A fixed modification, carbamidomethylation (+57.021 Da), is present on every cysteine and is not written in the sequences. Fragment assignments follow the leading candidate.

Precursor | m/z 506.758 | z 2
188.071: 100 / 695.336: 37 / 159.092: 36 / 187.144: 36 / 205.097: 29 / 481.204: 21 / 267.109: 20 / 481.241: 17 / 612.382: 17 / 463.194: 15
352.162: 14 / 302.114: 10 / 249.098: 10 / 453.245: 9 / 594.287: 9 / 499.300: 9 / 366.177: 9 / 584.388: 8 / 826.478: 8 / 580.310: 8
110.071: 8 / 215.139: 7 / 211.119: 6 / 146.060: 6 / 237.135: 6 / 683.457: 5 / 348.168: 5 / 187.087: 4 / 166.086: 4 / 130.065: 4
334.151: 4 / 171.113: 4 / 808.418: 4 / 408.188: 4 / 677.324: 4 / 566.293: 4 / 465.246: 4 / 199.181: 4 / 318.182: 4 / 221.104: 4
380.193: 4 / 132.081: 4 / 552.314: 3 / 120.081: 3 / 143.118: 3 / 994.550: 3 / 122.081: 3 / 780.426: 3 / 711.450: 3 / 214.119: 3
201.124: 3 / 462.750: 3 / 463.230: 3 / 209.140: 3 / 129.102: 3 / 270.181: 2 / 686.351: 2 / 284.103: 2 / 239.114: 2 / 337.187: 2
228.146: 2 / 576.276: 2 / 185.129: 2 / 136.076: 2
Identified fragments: y1 205.10 | y2 318.18 | b2 215.14 | b4 481.24 | b5 580.31 | b6 695.34 | b6++ 348.17 | b7 808.42 | y1-H2O 187.09 | b4-H2O 463.23 | b6-H2O 677.32 | a2 187.14 | a4 453.25 | a5 552.31 | a7 780.43 | int HVD 352.16 | int EHV 366.18 | int IEH 380.19 | int HVDL 465.25 | int EHVD 481.20 | immonium H 110.07 | immonium W 159.09
First choice: TIEHVDLW
Reliability: 0.99
Mods: none; Formula: C47H69N11O14; Theoretical neutral mass: 1011.5025 Da; Bonds covered: 5 of 7; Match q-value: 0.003; Source protein: Protein arginine N-methyltransferase 5 (prmt-5, P46580); Protein positions: 210-217; Species: Caenorhabditis elegans

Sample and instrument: The sample is from Caenorhabditis elegans. Experimental condition: strain: syp-4::ha(ie29); gfp::cosa-1(meIs8); genotype: HA-tagged SYP-4, GFP-tagged COSA-1; material: meiotic nuclei from germline; time: young adult (48 hours after L1); medium: peptone-enriched nematode growth medium with E. coli OP50; treatment: bait: anti-HA antibody (SYP-4::HA); extract: anti-HA immunoprecipitation, in-gel digestion. The digest was prepared with chymotrypsin.